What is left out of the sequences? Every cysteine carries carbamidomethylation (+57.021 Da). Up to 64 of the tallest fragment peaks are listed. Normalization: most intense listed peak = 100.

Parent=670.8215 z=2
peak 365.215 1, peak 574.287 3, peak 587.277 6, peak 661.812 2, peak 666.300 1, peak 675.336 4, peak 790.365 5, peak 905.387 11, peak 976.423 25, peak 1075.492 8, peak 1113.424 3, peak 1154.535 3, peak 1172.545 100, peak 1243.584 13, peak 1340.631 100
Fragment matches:
| m/z | ion |
|---|---|
| 1340.631 | parent |
| 1172.545 | y12 |
| 976.423 | y10 |
| 1243.584 | y13 |
| 905.387 | y9 |
| 1075.492 | y11 |
| 790.365 | y8 |
| 675.336 | y7 |
| 1154.535 | y12-18 |
| 574.287 | y6 |
| 661.812 | parent-18^2+ |
| 666.300 | b7 |
| 365.215 | b4 |
Proposed peptide: PAPVADDTGAAAER (0.99)
Theoretical neutral mass: 1339.6368 Da
Share of listed intensity explained: 97%
Backbone bonds with an ion: 8 of 13
Order not fixed by the main ion series: G9-R14

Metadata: Taxonomy: Periconia digitata. Proteomic data were generated to support genome annotation of the fungus Periconia digitata, grown in several liquid media. Mycelium proteins were extracted sequentially with different buffers and analysed by LC-MS/MS. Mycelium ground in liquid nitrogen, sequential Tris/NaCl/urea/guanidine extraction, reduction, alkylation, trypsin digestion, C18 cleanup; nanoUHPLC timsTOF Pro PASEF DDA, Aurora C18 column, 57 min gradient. Digestion was done with trypsin. Acquisition was done on timsTOF Pro.